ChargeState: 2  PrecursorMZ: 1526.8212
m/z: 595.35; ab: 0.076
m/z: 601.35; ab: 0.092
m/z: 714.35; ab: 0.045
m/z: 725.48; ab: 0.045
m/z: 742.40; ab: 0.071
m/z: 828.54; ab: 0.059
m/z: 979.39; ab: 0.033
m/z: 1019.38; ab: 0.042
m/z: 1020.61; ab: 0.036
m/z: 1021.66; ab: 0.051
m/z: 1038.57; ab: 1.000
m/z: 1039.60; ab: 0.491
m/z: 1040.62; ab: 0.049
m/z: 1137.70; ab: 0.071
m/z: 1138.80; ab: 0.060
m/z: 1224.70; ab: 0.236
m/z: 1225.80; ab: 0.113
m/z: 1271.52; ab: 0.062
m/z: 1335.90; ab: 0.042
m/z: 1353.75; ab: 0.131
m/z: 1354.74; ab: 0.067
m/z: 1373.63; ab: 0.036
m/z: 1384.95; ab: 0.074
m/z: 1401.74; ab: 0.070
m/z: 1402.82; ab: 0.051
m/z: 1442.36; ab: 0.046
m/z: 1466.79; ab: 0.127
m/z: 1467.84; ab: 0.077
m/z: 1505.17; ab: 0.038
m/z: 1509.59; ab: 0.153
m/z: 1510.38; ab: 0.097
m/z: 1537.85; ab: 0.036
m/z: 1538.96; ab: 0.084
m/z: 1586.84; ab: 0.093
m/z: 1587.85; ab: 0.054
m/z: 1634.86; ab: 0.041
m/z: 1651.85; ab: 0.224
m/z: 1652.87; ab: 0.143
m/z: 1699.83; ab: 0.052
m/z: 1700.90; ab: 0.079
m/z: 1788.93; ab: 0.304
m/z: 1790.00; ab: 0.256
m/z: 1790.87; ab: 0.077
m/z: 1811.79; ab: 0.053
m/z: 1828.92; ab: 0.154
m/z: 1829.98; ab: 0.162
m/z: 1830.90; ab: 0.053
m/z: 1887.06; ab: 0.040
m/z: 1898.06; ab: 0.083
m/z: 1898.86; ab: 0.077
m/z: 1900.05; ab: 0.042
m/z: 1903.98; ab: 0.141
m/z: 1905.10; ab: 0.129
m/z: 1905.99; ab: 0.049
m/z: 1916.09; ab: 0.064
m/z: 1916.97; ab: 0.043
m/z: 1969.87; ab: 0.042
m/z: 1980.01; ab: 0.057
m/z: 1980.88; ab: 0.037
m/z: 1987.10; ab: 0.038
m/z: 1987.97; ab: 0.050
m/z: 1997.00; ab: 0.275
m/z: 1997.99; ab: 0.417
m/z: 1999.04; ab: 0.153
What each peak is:
1038.57 → y9
1039.60 → y9 13C
1997.99 → b17-NH3
1788.93 → y16
1997.00 → b17-H2O
1790.00 → y16 13C
1224.70 → y11
1651.85 → y15
1829.98 → b15 13C
1828.92 → b15
1652.87 → y15 13C
1903.98 → y17
1353.75 → y12
1905.10 → y17 13C
1466.79 → y13
1225.80 → y11 13C
1586.84 → b13
601.35 → y5
1898.06 → b16-H2O
1467.84 → y13 13C
595.35 → b5-H2O
1384.95 → y24 2+
742.40 → b6-H2O
1137.70 → y10
1401.74 → b11
1354.74 → y12 13C
1916.09 → b16
1138.80 → y10 13C
828.54 → y7
1587.85 → b13 13C
1699.83 → b14
1402.82 → b11 13C
714.35 → y6
1916.97 → b16 13C
1019.38 → b8-NH3
1634.86 → y15-NH3
1987.10 → a17
1373.63 → a11
1537.85 → y14
Candidate sequences:
1. (cam)-LNNLTFLYLDHNALESVPLNLPESLR (65%)
2. anything else (35%)
Observed mass: 3051.628 Da

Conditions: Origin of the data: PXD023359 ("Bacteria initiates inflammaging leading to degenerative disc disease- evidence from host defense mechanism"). Biological source: Homo sapiens. Experimental condition: clinical group: herniated disc. Digest: trypsin. Run on LTQ Orbitrap Velos, fragmented with CID. Fragment tolerance: 0.5 m/z.